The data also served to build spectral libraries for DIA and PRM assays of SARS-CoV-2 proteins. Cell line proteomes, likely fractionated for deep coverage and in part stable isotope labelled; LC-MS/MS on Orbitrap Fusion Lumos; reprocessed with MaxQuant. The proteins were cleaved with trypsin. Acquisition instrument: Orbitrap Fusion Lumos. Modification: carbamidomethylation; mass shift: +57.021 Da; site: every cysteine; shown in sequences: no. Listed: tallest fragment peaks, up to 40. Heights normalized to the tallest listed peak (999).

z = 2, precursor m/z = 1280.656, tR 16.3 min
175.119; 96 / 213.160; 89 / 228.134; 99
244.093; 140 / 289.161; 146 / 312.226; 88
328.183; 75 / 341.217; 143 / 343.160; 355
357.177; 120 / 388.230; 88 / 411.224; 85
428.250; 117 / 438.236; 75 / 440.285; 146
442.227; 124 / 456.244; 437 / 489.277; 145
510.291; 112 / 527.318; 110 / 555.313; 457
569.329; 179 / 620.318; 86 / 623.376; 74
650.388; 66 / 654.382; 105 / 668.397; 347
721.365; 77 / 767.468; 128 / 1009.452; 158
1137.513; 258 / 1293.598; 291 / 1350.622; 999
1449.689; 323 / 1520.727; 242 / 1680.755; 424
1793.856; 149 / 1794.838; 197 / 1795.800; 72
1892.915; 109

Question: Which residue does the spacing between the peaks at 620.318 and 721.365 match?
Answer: The gap amounts to 101.047; the matching residue is threonine (T) at residue mass 101.048.

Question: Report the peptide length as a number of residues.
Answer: Its length is 24 residues.

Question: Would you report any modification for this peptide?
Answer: None to report.

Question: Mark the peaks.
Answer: y1 = 175.119 | y2 = 289.161 | y3 = 388.230 | y4 = 489.277 | y5 = 620.318 | y6 = 721.365 | y8 = 1009.452 | y9 = 1137.513 | y11 = 1293.598 | y12 = 1350.622 | y13 = 1449.689 | y14 = 1520.727 | y15 = 1680.755 | y16 = 1793.856 | y17 = 1892.915 | b2 = 213.160 | b3 = 328.183 | b5 = 456.244 | b6 = 555.313 | b7 = 668.397 | b8 = 767.468 | b5-H2O = 438.236 | b7-H2O = 650.388 | a5 = 428.250 | a6 = 527.318 | internal-VQ = 228.134 | internal-DGA = 244.093 | internal-VLV = 312.226 | internal-GAVL = 341.217 | internal-DGAV = 343.160 | internal-LDGA = 357.177

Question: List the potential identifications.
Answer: VLDGAVLVLCAVGGVQCQTMTVNR (prob. 0.99)

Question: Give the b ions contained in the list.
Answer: b2, b3, b5, b6, b7 and b8.

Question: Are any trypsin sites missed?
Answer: No, none.